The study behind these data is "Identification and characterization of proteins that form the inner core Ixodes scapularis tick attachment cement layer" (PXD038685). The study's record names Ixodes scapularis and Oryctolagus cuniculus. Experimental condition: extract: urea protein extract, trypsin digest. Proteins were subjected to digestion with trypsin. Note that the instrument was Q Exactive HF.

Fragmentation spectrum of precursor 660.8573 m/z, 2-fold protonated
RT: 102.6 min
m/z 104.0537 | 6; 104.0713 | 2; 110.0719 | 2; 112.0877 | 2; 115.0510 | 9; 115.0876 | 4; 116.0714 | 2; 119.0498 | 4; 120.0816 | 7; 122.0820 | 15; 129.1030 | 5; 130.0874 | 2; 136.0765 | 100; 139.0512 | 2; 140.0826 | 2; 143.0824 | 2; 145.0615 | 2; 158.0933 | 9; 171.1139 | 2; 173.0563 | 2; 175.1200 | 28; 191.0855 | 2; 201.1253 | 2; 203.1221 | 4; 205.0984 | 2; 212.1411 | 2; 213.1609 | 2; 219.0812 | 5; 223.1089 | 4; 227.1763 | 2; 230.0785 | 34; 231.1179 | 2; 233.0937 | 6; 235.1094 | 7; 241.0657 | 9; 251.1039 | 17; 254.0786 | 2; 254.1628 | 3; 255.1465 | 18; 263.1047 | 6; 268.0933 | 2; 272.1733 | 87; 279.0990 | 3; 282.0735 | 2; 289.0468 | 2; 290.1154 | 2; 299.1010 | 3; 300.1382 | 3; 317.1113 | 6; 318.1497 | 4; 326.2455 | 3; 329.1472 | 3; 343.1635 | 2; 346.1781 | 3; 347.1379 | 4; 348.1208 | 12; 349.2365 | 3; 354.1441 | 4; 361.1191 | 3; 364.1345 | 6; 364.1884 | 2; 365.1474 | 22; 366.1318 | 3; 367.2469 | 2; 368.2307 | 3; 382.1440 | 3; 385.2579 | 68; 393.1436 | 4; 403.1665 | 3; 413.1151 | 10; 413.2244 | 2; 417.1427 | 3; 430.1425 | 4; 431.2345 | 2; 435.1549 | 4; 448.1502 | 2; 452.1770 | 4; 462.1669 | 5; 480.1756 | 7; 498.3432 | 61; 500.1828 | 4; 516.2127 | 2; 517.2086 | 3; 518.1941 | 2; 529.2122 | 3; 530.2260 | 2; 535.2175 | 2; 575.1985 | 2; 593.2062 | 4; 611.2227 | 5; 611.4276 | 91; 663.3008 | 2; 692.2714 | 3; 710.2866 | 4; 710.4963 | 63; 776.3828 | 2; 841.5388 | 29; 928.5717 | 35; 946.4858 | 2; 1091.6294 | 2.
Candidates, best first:
* GGDYSMVILLPR | 0.99
Modifications: none
Chemical formula: C59H97N15O17S
Monoisotopic mass: 1319.6908 Da
Share of listed intensity explained: 82%
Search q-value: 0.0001
Order not fixed by the main ion series: none
Ion assignments: 175.1200 y1 | 272.1733 y2 | 385.2579 y3 | 498.3432 y4 | 611.4276 y5 | 710.4963 y6 | 841.5388 y7 | 928.5717 y8 | 1091.6294 y9 | 115.0510 b2 | 230.0785 b3 | 393.1436 b4 | 480.1756 b5 | 611.2227 b6 | 710.2866 b7 | 158.0933 y1-NH3 | 254.1628 y2-H2O | 255.1465 y2-NH3 | 367.2469 y3-H2O | 368.2307 y3-NH3 | 462.1669 b5-H2O | 593.2062 b6-H2O | 692.2714 b7-H2O | 365.1474 a4 | 452.1770 a5 | 145.0615 int(GD-CO) | 173.0563 int(GD) | 191.0855 int(SM-CO) | 203.1221 int(MV-CO) | 213.1609 int(VI) | 219.0812 int(SM) | 223.1089 int(YS-CO) | 227.1763 int(IL) | 231.1179 int(MV) | 233.0937 int(YS-H2O) | 251.1039 int(YS) | 279.0990 int(DY) | 300.1382 int(SMV-H2O) | 318.1497 int(SMV) | 326.2455 int(VIL) | 348.1208 int(DYS-H2O) | 364.1345 int(YSM-H2O) | 366.1318 int(DYS) | 382.1440 int(YSM) | 431.2345 int(SMVI) | 104.0537 M immonium | 112.0877 R-NH3 immonium | 136.0765 Y immonium